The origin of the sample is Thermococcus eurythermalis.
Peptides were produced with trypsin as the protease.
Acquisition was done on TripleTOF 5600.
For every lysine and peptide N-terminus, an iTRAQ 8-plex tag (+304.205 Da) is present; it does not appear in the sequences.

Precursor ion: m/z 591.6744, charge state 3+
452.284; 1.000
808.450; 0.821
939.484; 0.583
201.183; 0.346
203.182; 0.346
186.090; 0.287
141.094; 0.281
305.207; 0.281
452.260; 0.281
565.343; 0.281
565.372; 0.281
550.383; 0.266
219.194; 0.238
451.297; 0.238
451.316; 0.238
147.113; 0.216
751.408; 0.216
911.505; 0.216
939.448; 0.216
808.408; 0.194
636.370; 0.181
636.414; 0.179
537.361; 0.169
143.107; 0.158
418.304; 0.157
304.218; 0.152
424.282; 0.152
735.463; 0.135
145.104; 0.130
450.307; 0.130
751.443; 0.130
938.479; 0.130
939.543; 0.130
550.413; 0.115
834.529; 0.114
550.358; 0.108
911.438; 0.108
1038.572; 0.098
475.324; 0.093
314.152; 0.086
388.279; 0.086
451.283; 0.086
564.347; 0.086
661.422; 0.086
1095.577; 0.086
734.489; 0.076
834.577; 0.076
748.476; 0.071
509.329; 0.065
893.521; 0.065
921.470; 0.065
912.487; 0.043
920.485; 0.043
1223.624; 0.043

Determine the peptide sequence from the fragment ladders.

A neutral mass of 1772.001 Da follows from the precursor at m/z 591.6744 with charge 3+.

y ions, from the C-terminus, starting at water plus a proton (19.018):
y1 451.316: +432.298 = K(+304.21)
y2 550.383: +99.067 = V
y4 735.463: +185.080 = possibly A + N, or G + Q
y5 834.529: +99.066 = V
Mass difference, last y ion to MH+: 938.48 = a gap (residues unknown)

The b series is read from the N-terminus and starts from a proton (1.007):
b1 452.284: +451.277 = F with the terminal +304.21
b2 565.372: +113.088 = L/I
b3 636.414: +71.042 = A
b4 751.443: +115.029 = D
b5 808.450: +57.007 = G
b6 939.484: +131.034 = M
b7 1038.572: +99.088 = V
b8 1095.577: +57.005 = G
b9 1223.624: +128.047 = Q
The whole peptide (MH+ - H2O) lies 531.37 above the last b ion, matching possibly K(+304.21) + V

Calculated mass 1772.012 Da; matched peptide FIADGMVGQVK. The ladders do not distinguish L from I.

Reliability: 99%
What each peak is:
b1: 452.284
b5: 808.450
b6: 939.484
int GQ: 186.090
intact tag: 305.207
b2: 565.372
y2: 550.383
y1: 451.316
a6: 911.505
b3: 636.414
a2: 537.361
a1: 424.282
y4: 735.463
b4: 751.443
y5: 834.529
b7: 1038.572
y3-NH3: 661.422
b8: 1095.577
b6-H2O: 921.470
b9: 1223.624